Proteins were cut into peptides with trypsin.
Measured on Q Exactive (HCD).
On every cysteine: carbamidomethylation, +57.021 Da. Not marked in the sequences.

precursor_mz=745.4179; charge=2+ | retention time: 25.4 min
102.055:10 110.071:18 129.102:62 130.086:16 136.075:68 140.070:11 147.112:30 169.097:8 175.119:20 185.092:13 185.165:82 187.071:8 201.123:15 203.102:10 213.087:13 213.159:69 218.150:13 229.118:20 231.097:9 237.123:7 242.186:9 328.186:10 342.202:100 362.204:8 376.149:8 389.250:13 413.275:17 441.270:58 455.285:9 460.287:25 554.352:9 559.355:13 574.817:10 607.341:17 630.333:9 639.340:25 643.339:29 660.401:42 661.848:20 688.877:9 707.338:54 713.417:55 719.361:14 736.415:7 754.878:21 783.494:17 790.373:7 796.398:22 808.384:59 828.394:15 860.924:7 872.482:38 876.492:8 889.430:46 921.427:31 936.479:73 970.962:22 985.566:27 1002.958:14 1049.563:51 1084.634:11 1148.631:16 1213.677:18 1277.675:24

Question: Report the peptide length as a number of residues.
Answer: A total of 13 residues.

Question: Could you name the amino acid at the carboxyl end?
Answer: K, that is, lysine.

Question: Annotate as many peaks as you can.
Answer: y1 +K 147.112; y3 +SQ 362.204; y6 +PM(ox)T 707.338; y7 +T 808.384; y8 +K 936.479; y9 +I 1049.563; y10 +V 1148.631; y10 2+ 574.817; y11 +E 1277.675; y11 2+ 639.340; y12 2+ +V 688.877; b2 +LV 213.159; b3 +E 342.202; b4 +V 441.270; b5 +I 554.352; b7 +KT 783.494; y1-H2O 129.102; y1-NH3 130.086; y6-CH4SO 643.339; y7-H2O 790.373; y8-CH4SO 872.482; y9-CH4SO 985.566; y10-CH4SO 1084.634; y11-CH4SO 1213.677; y11-CH4SO 2+ 607.341; y11-H2O 2+ 630.333; a2 185.165; a4 413.275; precursor-CH4SO 2+ 713.417; precursor-H2O 2+ 736.415; VE-CO internal 201.123; VE internal 229.118; IK internal 242.186; VEV internal 328.186; imm(E) 102.055

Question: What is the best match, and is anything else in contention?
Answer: LVEVIKTPM(ox)TSQK
Match probability: 99%

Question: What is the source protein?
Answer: Hydroxyacyl-coenzyme A dehydrogenase, mitochondrial (HADH, Q16836), residues 180 to 192.